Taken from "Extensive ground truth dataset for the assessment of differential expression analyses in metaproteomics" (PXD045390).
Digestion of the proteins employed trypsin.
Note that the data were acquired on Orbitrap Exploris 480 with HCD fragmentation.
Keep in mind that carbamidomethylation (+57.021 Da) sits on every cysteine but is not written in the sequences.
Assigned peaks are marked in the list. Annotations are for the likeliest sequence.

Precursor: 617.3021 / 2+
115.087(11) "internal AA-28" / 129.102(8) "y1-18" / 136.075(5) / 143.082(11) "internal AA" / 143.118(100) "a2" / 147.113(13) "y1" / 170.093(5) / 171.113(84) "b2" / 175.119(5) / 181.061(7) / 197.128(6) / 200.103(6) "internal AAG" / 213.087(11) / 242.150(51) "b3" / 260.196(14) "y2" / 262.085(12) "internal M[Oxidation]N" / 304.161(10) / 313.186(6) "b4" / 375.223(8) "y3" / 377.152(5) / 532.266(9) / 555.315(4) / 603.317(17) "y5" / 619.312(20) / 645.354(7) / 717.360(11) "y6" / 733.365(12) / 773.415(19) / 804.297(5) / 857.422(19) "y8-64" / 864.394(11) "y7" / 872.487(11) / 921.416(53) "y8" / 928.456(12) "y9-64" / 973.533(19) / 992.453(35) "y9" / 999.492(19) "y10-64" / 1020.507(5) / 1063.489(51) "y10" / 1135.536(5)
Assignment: AVAAGM[Oxidation]NPMDLK
Confidence: moderate, 80%
Lower-ranked matches: AVAAGMNPM[Oxidation]DLK (very weak, 20%)
The peaks do not settle the modification site.